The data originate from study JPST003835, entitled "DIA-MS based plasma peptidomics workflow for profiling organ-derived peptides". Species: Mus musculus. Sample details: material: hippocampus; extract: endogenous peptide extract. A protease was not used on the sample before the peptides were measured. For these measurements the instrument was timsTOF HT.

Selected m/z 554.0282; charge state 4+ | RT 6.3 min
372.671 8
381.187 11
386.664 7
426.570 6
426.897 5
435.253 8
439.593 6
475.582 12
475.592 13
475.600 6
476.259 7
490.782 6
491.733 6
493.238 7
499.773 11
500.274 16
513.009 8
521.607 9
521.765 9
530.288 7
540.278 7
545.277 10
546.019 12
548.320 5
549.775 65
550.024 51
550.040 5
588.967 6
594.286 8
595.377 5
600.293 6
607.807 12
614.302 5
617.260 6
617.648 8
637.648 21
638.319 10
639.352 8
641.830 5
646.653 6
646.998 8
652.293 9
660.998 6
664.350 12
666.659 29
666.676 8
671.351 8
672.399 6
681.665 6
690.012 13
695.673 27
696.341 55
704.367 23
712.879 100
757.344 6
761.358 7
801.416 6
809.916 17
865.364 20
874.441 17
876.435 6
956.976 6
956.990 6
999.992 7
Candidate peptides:
1. KSSYEGHPLSEERRPSPKE: secure
Error: -1.6 ppm
Explained intensity: 54%
Bonds covered: 13 of 18
Measured neutral mass: 2212.084 Da
Order taken from the database: S10-E11, R13-S16, K18-E19
Matched peaks: y7²⁺ (435.25) | y8²⁺ (499.77) | y10²⁺ (607.81) | y11²⁺ (664.35) | y12²⁺ (712.88) | y12³⁺ (475.59) | y14²⁺ (809.92) | y14³⁺ (540.28) | y15²⁺ (874.44) | y16³⁺ (637.65) | y17³⁺ (666.66) | y18³⁺ (695.67) | b6 (652.29) | b16³⁺ (614.30) | b17³⁺ (646.65) | y12-NH3²⁺ (704.37) | y14-NH3²⁺ (801.42) | b7-NH3²⁺ (386.66) | b9-NH3²⁺ (491.73) | prec-NH3⁴⁺ (549.78) | prec-NH3⁴⁺+i (550.02)